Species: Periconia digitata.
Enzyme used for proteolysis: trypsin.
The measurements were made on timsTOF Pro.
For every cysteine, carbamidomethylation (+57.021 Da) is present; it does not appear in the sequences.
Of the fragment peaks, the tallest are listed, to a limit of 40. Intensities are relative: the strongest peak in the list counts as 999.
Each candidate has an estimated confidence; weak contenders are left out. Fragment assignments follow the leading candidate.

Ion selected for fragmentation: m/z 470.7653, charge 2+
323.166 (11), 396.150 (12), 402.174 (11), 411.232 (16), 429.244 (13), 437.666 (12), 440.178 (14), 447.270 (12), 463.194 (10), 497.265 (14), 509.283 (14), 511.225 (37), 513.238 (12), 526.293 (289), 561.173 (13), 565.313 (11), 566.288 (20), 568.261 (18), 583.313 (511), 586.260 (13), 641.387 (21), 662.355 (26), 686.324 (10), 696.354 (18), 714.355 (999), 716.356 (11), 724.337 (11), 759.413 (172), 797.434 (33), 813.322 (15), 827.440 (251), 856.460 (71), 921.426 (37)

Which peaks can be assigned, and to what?
429.244: y5; 526.293: y6 +P; 583.313: y7 +G; 714.355: y8 +M; 827.440: y9 +L; 566.288: y7-NH3

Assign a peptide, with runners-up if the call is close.
ILMGPPGAGK (prob. 0.99)

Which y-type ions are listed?
y5, y6, y7, y8 and y9.

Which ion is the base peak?
m/z 714.355 is y8: the last 8 residues (MGPPGAGK), charge 1+.

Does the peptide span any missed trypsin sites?
Missed cleavages: none.